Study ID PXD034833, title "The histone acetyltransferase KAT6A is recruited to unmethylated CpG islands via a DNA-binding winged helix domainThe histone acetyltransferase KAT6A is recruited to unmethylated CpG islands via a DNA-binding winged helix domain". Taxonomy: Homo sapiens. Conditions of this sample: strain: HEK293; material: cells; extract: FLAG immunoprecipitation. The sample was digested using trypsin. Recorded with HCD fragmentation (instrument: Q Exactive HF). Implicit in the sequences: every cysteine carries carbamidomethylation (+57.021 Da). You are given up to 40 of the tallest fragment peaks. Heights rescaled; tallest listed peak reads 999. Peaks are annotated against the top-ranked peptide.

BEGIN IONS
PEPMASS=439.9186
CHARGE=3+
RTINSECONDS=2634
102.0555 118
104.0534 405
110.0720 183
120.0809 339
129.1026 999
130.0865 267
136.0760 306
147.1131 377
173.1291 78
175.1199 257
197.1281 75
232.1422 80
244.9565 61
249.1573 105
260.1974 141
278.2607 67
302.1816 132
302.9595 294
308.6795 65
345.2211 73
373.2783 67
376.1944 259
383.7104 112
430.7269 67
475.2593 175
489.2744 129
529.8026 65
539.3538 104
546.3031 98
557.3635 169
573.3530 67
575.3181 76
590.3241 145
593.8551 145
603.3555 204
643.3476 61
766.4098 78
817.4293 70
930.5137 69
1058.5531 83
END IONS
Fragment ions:
147.1131: y1
260.1974: y2
373.2783: y3
573.3530: y5
817.4293: y7
930.5137: y8
529.8026: y9++
593.8551: y10++
308.6795: b5++
1058.5531: b9
129.1026: y1-H2O
130.0865: y1-NH3
102.0555: imm E
104.0534: imm M
Top candidate: MKKLDEEALLK (prob. 99%)
Formula: C58H104N14O18S
Theoretical neutral mass: 1316.7374 Da
Mass error: -2.6 ppm
Share of listed intensity explained: 44%
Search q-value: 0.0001
Protein match: U4/U6.U5 tri-snRNP-associated protein 1 (SART1, O43290)
Position in protein: 747-757
Taxon: Homo sapiens
Order not shown by the fragments: E7-A8